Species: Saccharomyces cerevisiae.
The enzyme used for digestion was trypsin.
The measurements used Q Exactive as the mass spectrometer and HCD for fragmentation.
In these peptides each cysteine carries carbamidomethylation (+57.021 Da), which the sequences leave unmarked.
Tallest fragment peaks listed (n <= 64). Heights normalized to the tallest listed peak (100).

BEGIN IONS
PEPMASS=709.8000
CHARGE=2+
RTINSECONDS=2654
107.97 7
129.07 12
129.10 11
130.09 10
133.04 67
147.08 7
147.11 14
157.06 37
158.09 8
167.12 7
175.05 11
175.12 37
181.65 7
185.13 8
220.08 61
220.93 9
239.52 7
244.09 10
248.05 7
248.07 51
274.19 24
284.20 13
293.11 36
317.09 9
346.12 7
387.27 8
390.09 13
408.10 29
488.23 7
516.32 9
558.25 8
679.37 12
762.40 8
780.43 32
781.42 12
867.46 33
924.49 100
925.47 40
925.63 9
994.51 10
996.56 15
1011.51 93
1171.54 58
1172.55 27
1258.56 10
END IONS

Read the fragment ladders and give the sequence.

The precursor ion at m/z 709.8000 carries charge 2+, so its neutral mass is 1417.585 Da.

The y-ion series, read from the C-terminus, with a start of 19.018 (water plus a proton):
y1 175.12: +156.10 = R
y2 274.19: +99.07 = V
y3 387.27: +113.08 = L/I
y4 516.32: +129.05 = E
y5 679.37: +163.05 = Y
y6 780.43: +101.06 = T
y7 867.46: +87.03 = S
y8 924.49: +57.03 = G
y9 1011.51: +87.02 = S
y10 1171.54: +160.03 = C(+57.02)
y11 1258.56: +87.02 = S
MH+ exceeds the last y ion by 160.03, corresponding to C(+57.02)

b fragments, read from the N-terminus, starting with one proton (1.007):
b2 248.07: +247.06 = possibly C(+57.02) + S
b3 408.10: +160.03 = C(+57.02)

Match: CSCSGSTYEIVR, calculated mass 1417.597 Da. The steps do not tell L from I, so the letters chosen there are not shown by the ladders.

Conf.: 90%
Annotation: 133.04: a1 | 158.09: y1-NH3 | 175.12: y1 | 220.08: a2 | 248.07: b2 | 274.19: y2 | 293.11: internal YE | 387.27: y3 | 390.09: b3-H2O | 408.10: b3 | 516.32: y4 | 679.37: y5 | 762.40: y6-H2O | 780.43: y6 | 867.46: y7 | 924.49: y8 | 1011.51: y9 | 1171.54: y10 | 1258.56: y11